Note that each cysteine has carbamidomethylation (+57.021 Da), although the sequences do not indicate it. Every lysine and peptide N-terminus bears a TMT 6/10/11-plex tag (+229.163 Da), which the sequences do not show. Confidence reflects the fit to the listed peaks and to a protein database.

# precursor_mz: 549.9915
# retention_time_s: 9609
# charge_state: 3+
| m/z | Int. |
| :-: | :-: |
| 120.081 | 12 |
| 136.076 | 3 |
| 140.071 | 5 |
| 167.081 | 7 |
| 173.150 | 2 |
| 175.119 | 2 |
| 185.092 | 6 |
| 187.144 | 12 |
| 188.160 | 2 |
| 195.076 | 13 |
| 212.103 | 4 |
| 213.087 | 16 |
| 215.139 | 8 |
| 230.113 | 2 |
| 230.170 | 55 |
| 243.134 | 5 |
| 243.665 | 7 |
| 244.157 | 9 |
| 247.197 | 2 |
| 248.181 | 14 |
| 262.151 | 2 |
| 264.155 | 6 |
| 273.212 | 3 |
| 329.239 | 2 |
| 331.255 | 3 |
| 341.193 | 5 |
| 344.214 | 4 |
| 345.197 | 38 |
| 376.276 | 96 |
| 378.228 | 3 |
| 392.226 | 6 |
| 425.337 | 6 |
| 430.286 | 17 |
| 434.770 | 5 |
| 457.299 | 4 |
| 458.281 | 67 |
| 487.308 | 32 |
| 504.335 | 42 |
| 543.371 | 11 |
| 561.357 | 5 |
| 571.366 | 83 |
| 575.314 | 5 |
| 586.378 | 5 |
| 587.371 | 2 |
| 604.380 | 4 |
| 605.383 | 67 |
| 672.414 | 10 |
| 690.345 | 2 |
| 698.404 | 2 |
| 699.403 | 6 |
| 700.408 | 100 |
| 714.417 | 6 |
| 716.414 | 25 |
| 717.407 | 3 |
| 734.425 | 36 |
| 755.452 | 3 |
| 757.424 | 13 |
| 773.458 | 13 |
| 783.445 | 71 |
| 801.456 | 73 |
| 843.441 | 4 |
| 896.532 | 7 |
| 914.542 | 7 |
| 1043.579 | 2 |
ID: DLLETIETQK
Chance of being right: 0.99
PTMs: only the fixed ones; Chemical formula: C67[13C]8H128N14[15N]2O24; Intensity explained: 82%; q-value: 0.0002; Organism: Homo sapiens; Order taken from the database: none
Peak identities: [(376.276, "y1"), (504.335, "y2"), (605.383, "y3"), (734.425, "y4"), (345.197, "b1"), (458.281, "b2"), (571.366, "b3"), (700.408, "b4"), (801.456, "b5"), (914.542, "b6"), (1043.579, "b7"), (487.308, "y2-NH3"), (244.157, "y2-NH3++"), (587.371, "y3-H2O"), (716.414, "y4-H2O"), (783.445, "b5-H2O"), (896.532, "b6-H2O"), (430.286, "a2"), (543.371, "a3"), (672.414, "a4"), (773.458, "a5"), (187.144, "int TI-CO"), (212.103, "int TQ-H2O"), (215.139, "int TI"), (230.113, "int TQ"), (243.134, "int LE"), (230.170, "tag ion")]

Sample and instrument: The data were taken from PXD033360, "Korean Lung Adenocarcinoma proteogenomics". Organism: Homo sapiens. Experimental condition: material: lung tissue; clinical group: never-smoker lung adenocarcinoma without EGFR or ALK alteration; extract: tryptic peptides, high-pH reversed-phase fraction, global proteome; fraction: 13. For digestion, trypsin was used. MS instrument: Q Exactive | fragmentation: HCD.